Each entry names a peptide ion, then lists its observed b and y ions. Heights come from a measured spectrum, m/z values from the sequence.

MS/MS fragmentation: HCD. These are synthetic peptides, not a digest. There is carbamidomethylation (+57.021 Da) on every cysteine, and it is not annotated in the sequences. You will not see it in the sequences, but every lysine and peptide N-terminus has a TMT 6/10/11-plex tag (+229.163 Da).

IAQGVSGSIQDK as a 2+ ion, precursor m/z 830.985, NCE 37
343.25; 641 = b1
376.28; 999 = y1
414.29; 444 = b2
491.30; 222 = y2
542.35; 345 = b3
599.37; 358 = b4
619.36; 284 = y3
698.44; 247 = b5
732.45; 111 = y4
785.47; 136 = b6
819.48; 62 = y5
842.49; 74 = b7
876.50; 160 = y6
929.53; 197 = b8
963.53; 296 = y7
1042.61; 62 = b9
1062.60; 62 = y8
1119.62; 222 = y9
1170.67; 74 = b10
1247.68; 74 = y10
1285.69; 197 = b11
1318.72; 234 = y11

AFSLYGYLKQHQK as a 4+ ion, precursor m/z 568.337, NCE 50
301.21; 509 = b1
321.20; 20 = y3++
376.28; 440 = y1
448.28; 569 = b2
504.33; 300 = y2
535.31; 999 = b3
563.86; 20 = y5++
620.40; 250 = y6++
641.39; 130 = y3
648.39; 400 = b4
751.44; 40 = b9++
769.45; 30 = y4
811.46; 110 = b5
868.48; 160 = b6
1031.54; 30 = b7
1144.62; 10 = b8

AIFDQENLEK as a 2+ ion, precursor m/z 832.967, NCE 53
301.21; 999 = b1
376.28; 120 = y1
414.29; 230 = b2
505.32; 30 = y2
561.36; 50 = b3
676.39; 150 = b4
804.45; 20 = b5

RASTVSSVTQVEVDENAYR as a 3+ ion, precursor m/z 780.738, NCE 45
175.12; 999 = y1
193.64; 60 = b1++
272.67; 70 = b3++
323.20; 220 = b4++
338.18; 180 = y2
372.73; 210 = b5++
386.27; 220 = b1
409.22; 150 = y3
416.25; 639 = b6++
457.31; 60 = b2
459.76; 739 = b7++
509.30; 200 = b8++
523.26; 400 = y4
544.34; 50 = b3
559.82; 110 = b9++
623.85; 110 = b10++
645.39; 180 = b4
652.30; 969 = y5
744.46; 180 = b5
767.33; 340 = y6
831.49; 210 = b6
866.40; 350 = y7
918.52; 519 = b7
995.44; 330 = y8
1017.59; 90 = b8
1094.51; 230 = y9
1118.64; 70 = b9
1222.57; 50 = y10
1323.62; 60 = y11

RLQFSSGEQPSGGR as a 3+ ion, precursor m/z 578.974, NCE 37
175.12; 172 = y1
193.64; 103 = b1++
237.13; 207 = y5++
289.16; 103 = y3
314.21; 103 = b3++
376.19; 207 = y4
387.74; 69 = b4++
431.26; 103 = b5++
473.25; 999 = y5
474.78; 103 = b6++
499.36; 69 = b2
503.29; 138 = b7++
567.81; 517 = b8++
601.31; 207 = y6
631.84; 482 = b9++
723.88; 34 = b11++
730.35; 69 = y7
780.90; 69 = b13++
787.37; 138 = y8
874.40; 138 = y9
961.43; 103 = y10
1108.50; 34 = y11
1134.61; 103 = b8
1262.67; 34 = b9

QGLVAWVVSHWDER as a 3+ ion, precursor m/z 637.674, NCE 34
175.12; 180 = y1
304.16; 679 = y2
358.23; 50 = b1
371.67; 120 = y5++
415.18; 120 = y6++
415.25; 60 = b2
419.19; 80 = y3
464.72; 110 = y7++
514.25; 60 = y8++
528.33; 340 = b3
605.27; 230 = y4
607.29; 20 = y9++
627.40; 450 = b4
698.44; 999 = b5
742.33; 230 = y5
804.43; 150 = b12++
829.36; 569 = y6
884.52; 460 = b6
928.43; 519 = y7
983.59; 200 = b7
1027.50; 220 = y8
1082.66; 60 = b8
1169.69; 60 = b9
1213.57; 50 = y9
1284.61; 30 = y10

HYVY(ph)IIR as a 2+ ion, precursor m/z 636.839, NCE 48
175.12; 999 = y1
288.20; 160 = y2
367.23; 819 = b1
401.29; 80 = y3
436.70; 110 = b4++
530.29; 649 = b2
629.36; 450 = b3
644.32; 50 = y4
743.39; 80 = y5
872.39; 150 = b4
906.45; 120 = y6
985.47; 10 = b5

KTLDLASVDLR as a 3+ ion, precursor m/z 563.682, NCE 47
175.12; 430 = y1
288.20; 999 = y2
294.22; 50 = b1++
344.74; 60 = b2++
401.28; 50 = b3++
403.23; 20 = y3
458.80; 779 = b4++
515.34; 110 = b5++
550.86; 70 = b6++
587.43; 30 = b1
589.33; 20 = y5
594.37; 30 = b7++
660.37; 20 = y6
688.48; 20 = b2
773.45; 50 = y7
916.59; 40 = b4

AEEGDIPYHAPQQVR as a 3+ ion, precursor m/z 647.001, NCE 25
418.23; 333 = y7++
548.29; 555 = y9++
604.83; 888 = y10++
621.30; 444 = b9++
627.36; 666 = y5
656.82; 444 = b10++
698.39; 444 = y6
731.34; 999 = b5
835.45; 222 = y7
844.42; 555 = b6
1095.57; 111 = y9
1104.54; 222 = b8

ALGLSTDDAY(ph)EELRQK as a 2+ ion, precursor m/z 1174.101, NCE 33
301.21; 999 = b1
376.28; 350 = y1
414.29; 839 = b2
471.31; 619 = b3
504.33; 220 = y2
584.40; 669 = b4
660.44; 180 = y3
671.43; 280 = b5
673.34; 60 = y8++
730.85; 80 = y9++
772.48; 160 = b6
773.52; 410 = y4
882.41; 90 = y12++
887.50; 979 = b7
902.56; 180 = y5
922.44; 100 = b14++
967.46; 110 = y14++
1002.53; 819 = b8
1024.00; 120 = y15++
1345.67; 490 = y8
1460.70; 380 = y9
1574.68; 70 = b12
1575.73; 150 = y10
1676.77; 80 = y11
1763.81; 150 = y12

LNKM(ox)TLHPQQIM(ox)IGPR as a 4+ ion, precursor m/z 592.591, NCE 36
175.12; 166 = y1
272.17; 83 = y2
329.19; 350 = y3
343.25; 100 = b1
351.70; 17 = y6++
407.78; 150 = b3++
438.27; 150 = b7+++
442.28; 266 = y4
457.30; 33 = b2
470.62; 17 = b8+++
479.76; 50 = y8++
481.30; 100 = b4++
513.30; 233 = b9+++
528.29; 882 = y9++
531.82; 483 = b5++
555.99; 283 = b10+++
588.36; 882 = b6++
589.31; 183 = y5
593.68; 83 = b11+++
596.82; 33 = y10++
653.36; 33 = y11++
656.89; 999 = b7++
699.40; 17 = b14+++
702.40; 283 = y6
705.42; 17 = b8++
769.45; 50 = b9++
830.46; 549 = y7
833.48; 50 = b10++
958.51; 200 = y8
1055.57; 300 = y9
1062.64; 33 = b5
1175.72; 50 = b6

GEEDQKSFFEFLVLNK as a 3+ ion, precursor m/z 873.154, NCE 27
490.32; 999 = y2
603.40; 999 = y3
958.50; 999 = b12++
1008.03; 999 = b13++

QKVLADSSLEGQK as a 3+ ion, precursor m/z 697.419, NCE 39
358.25; 240 = b2++
376.28; 410 = y1
407.78; 380 = b3++
464.32; 380 = b4++
499.84; 190 = b5++
504.33; 110 = y2
557.36; 999 = b6++
561.36; 589 = y3
600.87; 290 = b7++
644.39; 370 = b8++
690.40; 310 = y4
700.93; 90 = b9++
715.49; 60 = b2
765.45; 110 = b10++
793.96; 40 = b11++
803.48; 100 = y5
814.56; 50 = b3
857.99; 30 = b12++
867.01; 50 = y12++
890.51; 70 = y6
927.64; 50 = b4
977.55; 150 = y7
998.68; 20 = b5
1092.57; 50 = y8
1113.70; 60 = b6
1163.61; 60 = y9
1200.74; 20 = b7
1276.69; 30 = y10
1287.77; 20 = b8
1529.89; 10 = b10